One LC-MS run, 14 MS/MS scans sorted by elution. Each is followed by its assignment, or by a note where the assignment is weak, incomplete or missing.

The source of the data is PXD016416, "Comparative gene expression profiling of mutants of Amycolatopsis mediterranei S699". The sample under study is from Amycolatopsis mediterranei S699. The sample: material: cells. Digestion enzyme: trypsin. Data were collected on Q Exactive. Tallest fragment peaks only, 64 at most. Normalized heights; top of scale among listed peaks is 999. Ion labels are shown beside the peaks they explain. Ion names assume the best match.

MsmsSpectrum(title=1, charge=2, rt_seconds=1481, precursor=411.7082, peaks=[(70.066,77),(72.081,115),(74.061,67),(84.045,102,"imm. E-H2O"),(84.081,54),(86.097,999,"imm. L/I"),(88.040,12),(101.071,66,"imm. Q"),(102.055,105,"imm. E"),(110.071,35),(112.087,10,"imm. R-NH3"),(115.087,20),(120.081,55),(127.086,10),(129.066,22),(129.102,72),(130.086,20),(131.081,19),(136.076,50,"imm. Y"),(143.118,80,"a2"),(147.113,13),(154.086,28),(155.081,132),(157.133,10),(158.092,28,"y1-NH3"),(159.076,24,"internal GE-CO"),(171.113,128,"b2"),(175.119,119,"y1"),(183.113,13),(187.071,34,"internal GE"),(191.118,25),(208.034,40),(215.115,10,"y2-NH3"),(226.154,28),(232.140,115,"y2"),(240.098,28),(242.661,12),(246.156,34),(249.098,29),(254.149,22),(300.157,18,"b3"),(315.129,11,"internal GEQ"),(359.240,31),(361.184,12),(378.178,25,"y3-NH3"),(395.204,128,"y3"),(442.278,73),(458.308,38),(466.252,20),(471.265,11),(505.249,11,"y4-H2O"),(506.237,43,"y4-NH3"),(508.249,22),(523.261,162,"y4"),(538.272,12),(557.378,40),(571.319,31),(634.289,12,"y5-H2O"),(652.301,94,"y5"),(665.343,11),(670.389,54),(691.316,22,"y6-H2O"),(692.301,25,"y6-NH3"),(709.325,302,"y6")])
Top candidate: LGEQYGR
Estimated confidence: 0.99
Alternatives: -

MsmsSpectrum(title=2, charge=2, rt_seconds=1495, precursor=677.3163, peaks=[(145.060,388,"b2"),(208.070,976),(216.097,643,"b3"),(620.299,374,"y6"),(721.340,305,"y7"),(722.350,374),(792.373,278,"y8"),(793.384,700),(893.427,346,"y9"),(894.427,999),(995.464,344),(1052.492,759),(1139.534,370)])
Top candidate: SGASGTTATSTEAGR
Estimated confidence: 0.90
Alternatives: -

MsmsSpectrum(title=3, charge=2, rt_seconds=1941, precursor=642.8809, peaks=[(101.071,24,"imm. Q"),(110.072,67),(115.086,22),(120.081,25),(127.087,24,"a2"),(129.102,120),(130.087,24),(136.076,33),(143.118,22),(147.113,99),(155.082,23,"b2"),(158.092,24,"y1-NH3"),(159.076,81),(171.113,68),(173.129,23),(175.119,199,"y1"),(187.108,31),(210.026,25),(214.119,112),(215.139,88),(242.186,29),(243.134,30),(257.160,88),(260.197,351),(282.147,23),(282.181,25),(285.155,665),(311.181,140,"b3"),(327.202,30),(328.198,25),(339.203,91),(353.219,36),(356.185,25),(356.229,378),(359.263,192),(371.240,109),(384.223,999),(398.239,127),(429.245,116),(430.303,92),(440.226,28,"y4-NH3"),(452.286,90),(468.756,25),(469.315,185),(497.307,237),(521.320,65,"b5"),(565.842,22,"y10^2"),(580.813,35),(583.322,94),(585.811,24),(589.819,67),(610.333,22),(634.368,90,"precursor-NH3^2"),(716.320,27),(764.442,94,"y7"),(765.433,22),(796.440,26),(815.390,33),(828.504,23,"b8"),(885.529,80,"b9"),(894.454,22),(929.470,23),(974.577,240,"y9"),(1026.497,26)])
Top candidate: GPRPLPPLGPQR
Estimated confidence: 0.99
Alternatives: -

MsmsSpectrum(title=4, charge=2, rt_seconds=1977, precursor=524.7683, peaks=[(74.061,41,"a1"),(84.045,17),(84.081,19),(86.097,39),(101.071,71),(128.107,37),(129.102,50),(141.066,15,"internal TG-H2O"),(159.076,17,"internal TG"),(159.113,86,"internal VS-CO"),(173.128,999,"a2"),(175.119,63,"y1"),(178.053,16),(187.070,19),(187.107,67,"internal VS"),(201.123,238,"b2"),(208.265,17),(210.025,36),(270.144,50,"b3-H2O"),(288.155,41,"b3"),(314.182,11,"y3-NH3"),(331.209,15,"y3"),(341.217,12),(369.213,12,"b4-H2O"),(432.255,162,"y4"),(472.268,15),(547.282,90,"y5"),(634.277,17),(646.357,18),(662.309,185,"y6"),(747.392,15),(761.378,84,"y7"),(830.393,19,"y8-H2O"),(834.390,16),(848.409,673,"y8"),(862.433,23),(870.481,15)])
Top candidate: TVSVDDTGVR
Estimated confidence: 0.99
Alternatives: -

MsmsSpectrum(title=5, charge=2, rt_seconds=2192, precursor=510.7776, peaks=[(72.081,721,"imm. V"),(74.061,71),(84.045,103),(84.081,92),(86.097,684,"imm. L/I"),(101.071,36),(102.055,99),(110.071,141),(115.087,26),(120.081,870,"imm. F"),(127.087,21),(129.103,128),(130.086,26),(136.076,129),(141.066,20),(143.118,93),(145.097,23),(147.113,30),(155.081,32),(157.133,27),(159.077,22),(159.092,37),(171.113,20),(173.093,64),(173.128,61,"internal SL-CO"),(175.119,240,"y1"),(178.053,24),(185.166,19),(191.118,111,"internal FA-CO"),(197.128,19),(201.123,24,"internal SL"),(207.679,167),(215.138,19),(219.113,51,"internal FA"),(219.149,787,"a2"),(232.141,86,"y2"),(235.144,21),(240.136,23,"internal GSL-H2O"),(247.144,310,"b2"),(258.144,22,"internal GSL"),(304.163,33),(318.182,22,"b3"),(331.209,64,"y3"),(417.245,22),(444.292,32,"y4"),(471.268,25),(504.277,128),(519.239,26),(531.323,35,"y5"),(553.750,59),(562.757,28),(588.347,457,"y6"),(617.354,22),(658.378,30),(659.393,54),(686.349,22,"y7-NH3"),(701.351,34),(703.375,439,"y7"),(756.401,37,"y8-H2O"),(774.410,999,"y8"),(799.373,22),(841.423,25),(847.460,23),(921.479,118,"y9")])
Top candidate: VFADGSLVGR
Estimated confidence: 0.99
Alternatives: -

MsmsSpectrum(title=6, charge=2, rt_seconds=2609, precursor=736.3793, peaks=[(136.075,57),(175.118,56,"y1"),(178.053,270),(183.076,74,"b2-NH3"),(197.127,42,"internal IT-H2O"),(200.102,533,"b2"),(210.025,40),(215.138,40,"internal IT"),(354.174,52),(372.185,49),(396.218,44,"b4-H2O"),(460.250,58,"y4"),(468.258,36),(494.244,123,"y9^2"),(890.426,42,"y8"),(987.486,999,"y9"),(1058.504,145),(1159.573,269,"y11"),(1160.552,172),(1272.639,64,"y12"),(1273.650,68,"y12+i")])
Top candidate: AQITAPGPFEGLDR
Estimated confidence: 0.90
Alternatives: -

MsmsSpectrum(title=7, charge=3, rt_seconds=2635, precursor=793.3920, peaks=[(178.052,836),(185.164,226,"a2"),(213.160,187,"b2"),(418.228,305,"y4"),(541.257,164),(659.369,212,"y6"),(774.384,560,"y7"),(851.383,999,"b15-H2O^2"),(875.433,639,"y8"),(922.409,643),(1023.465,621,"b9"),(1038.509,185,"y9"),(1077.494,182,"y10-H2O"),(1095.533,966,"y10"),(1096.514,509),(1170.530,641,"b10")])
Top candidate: VLEQHGETEFLGYTDLQAEAK
Estimated confidence: 0.90
Alternatives: -

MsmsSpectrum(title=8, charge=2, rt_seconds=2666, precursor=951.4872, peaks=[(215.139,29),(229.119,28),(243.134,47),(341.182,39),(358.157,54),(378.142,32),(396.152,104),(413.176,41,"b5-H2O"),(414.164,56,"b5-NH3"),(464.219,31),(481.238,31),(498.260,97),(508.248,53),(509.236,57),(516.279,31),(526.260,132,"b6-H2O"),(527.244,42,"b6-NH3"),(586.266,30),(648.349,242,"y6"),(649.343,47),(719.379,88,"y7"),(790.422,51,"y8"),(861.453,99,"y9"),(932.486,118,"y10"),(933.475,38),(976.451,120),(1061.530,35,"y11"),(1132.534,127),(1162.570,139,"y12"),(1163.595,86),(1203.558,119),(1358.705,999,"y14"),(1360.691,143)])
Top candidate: NGTTGLPVTEAAAAPFTAGR
Estimated confidence: 0.90
Alternatives: -

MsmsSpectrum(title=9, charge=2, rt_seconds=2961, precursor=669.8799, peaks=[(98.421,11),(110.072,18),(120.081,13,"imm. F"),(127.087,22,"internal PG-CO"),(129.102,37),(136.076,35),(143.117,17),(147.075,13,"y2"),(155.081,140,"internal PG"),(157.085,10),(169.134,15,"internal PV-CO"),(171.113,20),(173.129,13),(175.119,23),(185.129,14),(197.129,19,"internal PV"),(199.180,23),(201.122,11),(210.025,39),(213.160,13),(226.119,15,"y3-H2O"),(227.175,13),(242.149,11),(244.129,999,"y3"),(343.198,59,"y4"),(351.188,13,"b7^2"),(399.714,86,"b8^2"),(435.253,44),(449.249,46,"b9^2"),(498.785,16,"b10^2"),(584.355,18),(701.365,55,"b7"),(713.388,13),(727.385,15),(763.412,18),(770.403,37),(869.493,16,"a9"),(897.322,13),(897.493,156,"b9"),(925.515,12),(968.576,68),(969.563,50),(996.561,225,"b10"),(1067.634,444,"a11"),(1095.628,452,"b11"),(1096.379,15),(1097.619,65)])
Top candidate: TFRPAGAPVVVPGA
Estimated confidence: 0.90
Alternatives: -

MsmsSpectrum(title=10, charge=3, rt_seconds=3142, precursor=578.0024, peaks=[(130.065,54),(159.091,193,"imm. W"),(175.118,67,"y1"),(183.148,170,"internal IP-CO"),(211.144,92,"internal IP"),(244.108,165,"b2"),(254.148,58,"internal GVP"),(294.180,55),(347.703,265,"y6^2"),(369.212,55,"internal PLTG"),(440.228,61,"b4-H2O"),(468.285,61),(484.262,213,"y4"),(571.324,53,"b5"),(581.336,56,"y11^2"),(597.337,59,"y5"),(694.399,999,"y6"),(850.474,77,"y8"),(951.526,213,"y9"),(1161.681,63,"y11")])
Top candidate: WGLTIPLTGVPLTAHR
Estimated confidence: 0.99
Alternatives: -

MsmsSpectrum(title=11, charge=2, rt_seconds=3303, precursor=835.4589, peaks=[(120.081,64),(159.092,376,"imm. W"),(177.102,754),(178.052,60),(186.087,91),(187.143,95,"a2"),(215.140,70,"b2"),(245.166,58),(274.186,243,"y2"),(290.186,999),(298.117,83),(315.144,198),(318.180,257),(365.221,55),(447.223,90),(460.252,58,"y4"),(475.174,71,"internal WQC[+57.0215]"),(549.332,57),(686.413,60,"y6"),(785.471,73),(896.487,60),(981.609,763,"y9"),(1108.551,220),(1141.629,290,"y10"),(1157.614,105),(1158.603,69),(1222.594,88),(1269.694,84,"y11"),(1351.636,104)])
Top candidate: TIWQC[+57.0215]PVVLLADVR
Estimated confidence: 0.99
Alternatives: -

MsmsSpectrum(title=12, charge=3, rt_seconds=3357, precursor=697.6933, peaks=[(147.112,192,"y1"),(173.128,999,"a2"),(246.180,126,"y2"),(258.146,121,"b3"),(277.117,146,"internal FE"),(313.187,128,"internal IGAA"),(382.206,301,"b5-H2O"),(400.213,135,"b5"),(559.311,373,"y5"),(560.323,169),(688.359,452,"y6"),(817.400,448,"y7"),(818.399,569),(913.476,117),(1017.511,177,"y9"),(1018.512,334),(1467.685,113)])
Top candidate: SIGAAILGDFESIEEGQQVK
Estimated confidence: 0.90
Alternatives: -

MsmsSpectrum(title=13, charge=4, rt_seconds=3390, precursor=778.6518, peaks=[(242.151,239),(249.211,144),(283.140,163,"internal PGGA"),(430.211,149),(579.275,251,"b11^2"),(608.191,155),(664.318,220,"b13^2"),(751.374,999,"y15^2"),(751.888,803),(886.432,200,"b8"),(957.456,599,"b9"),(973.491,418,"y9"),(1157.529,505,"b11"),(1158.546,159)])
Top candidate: DAVDRSELAAELGALVPGGAFVSDGFGVVHR
Estimated confidence: 0.60
Alternatives: -

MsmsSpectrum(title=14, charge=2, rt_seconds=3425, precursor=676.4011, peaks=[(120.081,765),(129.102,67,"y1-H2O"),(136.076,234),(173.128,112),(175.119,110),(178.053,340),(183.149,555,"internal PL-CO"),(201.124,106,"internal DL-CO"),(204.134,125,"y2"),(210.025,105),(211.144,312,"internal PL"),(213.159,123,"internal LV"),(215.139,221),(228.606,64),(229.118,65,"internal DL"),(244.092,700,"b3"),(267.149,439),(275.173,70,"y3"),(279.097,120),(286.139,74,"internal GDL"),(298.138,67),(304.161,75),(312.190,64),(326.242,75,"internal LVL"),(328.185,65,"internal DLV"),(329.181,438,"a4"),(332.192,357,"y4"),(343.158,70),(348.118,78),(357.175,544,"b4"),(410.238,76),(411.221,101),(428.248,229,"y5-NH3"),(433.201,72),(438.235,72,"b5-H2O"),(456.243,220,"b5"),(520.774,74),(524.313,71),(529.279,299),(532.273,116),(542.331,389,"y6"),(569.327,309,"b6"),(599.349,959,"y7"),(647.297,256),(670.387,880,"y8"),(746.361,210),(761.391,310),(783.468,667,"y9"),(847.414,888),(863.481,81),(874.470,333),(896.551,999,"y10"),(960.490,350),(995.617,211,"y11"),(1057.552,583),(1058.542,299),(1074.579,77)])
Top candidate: AGDLVLLAGPLGAGK
Estimated confidence: 0.99
Alternatives: -